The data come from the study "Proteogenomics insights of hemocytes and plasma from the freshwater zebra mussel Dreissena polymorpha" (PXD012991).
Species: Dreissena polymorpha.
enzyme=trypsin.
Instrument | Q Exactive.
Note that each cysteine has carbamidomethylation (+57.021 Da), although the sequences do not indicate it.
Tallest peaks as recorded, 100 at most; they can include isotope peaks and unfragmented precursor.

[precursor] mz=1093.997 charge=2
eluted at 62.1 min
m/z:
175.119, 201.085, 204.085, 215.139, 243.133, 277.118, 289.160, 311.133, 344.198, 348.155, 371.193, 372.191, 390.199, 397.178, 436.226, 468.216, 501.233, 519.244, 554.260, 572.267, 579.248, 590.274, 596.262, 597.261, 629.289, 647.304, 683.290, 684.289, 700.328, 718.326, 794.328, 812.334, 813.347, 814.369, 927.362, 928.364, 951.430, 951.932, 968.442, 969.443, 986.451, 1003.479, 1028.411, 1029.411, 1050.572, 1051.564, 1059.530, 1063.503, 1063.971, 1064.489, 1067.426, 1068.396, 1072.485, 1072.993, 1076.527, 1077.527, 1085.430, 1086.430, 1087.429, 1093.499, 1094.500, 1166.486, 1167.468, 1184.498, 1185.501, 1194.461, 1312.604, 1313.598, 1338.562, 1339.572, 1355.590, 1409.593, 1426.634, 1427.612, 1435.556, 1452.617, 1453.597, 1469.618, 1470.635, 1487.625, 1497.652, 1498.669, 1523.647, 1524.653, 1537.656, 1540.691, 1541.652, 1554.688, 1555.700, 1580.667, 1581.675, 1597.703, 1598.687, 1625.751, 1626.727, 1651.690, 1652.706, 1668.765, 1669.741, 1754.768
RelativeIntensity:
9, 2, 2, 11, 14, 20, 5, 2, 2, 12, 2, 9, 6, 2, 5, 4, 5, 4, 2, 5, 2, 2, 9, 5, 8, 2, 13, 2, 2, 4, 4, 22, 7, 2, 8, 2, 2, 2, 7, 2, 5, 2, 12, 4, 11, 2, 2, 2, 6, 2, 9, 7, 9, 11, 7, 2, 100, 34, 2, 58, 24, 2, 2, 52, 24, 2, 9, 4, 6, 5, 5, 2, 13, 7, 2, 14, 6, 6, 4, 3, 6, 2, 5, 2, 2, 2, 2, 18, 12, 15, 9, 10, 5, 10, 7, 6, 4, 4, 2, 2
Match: ELFEAGANK[Carbamyl]VGTDESCFNR
Estimated probability: 90%
Share of listed intensity explained: 65%
Stretches of unproven order: E1-L2
Ion assignments: 1085.43 y9; 1184.50 y10; 1086.43 y9 M+1; 1185.50 y10 M+1; 812.33 y6; 277.12 int FE; 1580.67 y14-NH3; 1452.62 y12-NH3; 243.13 b2; 683.29 y5; 348.16 int FEA; 1028.41 y8; 215.14 a2; 1597.70 y14; 372.19 b3-H2O; 1067.43 y9-H2O; 596.26 y4; 1581.68 y14-NH3 M+1; 175.12 y1; 927.36 y7; 629.29 b6-H2O; 1068.40 y9-NH3; 1651.69 y15-NH3; 1469.62 y12; 390.20 b3; 1338.56 y11-NH3; 1355.59 y11; 501.23 b4-H2O; 1339.57 y11-NH3 M+1; 289.16 y2; 597.26 y4 M+1; 986.45 b9-NH3; 572.27 b5-H2O; 436.23 y3; 1523.65 y13-NH3; 718.33 b7; 794.33 y6-H2O; 1029.41 y8 M+1; 1668.77 y15; 519.24 b4; 1652.71 y15-NH3 M+1; 1540.69 y13; 928.36 y7 M+1; 1003.48 b9; 814.37 b8-H2O; 1167.47 y10-NH3; 590.27 b5; 1087.43 y9 M+2; 700.33 b7-H2O; 1524.65 y13-NH3 M+1; 684.29 y5 M+1; 647.30 b6; 1166.49 y10-H2O; 201.09 int EA